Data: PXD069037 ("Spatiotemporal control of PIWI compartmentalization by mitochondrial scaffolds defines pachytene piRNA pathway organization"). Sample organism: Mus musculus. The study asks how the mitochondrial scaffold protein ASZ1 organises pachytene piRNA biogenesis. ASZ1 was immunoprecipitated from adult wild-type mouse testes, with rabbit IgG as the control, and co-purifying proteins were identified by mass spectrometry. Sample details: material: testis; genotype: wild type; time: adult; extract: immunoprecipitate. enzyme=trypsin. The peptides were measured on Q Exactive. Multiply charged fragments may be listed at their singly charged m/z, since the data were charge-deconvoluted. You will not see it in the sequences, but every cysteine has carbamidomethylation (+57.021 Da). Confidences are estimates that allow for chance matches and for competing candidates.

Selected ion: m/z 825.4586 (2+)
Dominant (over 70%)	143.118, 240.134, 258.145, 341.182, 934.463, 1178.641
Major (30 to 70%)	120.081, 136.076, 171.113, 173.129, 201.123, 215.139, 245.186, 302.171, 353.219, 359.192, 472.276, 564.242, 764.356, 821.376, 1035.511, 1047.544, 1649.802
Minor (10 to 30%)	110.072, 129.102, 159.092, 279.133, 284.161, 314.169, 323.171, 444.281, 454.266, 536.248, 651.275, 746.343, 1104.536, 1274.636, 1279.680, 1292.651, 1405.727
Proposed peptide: GISLTPEEAHSLGIIL
Estimated probability: 0.90
Could also be: none in contention
Formula: C74H124N18O24 | Monoisotopic mass: 1648.9036 Da | Precursor mass error: -0.6 ppm | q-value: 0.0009 | Species: Mus musculus | Neutral mass: 1648.903 Da | Cleavage: one end was not made by the enzyme
Annotation: y11 1178.64, b3 258.15, a2 143.12, b3-18 240.13, b2 171.11, internal-IS 201.12, internal-IS-28 173.13, internal-SLT 302.17, y2 245.19, b4-18 353.22, internal-PEEAH 564.24, internal-LT 215.14, b5 472.28, b10 1035.51, internal-PEEAHS 651.28, a5 444.28, imm H 110.07, y12 1279.68, internal-SLT-18 284.16, b13 1292.65, b14 1405.73, b11-18 1104.54, b13-18 1274.64, b5-18 454.27